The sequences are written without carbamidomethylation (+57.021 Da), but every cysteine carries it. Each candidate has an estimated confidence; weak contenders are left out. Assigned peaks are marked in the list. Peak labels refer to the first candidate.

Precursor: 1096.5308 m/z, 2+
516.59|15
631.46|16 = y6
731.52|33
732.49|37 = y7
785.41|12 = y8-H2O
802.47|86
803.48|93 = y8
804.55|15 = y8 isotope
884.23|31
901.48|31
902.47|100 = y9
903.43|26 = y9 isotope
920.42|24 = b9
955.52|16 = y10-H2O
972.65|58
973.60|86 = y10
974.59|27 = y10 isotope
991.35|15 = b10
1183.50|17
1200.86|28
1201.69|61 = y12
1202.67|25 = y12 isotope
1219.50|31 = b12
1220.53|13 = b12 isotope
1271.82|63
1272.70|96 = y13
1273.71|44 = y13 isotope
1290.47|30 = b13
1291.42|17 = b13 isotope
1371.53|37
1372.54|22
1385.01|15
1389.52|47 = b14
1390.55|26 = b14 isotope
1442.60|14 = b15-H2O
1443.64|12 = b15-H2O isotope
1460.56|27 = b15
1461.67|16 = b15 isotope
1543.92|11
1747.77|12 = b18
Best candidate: SGETEDSTIADIAVATN(+0.98)AGQIK [75%]; or SGETEDSTIADIAVATNAGQ(+0.98)IK [10%]; or another sequence or form [15%]
The peaks do not settle the modification site.
Protein: Enolase (eno, P37869); Species: Bacillus subtilis

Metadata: Taxon: Bacillus subtilis subsp. subtilis str. 168. Sample details: strain: 168; material: cells; medium: LB; extract: anti-FLAG affinity pull-down, in-gel tryptic digest. Digestion protease: trypsin. Source instrument: Q Exactive Plus. Fragment masses are of low resolution, good to about 0.5 m/z.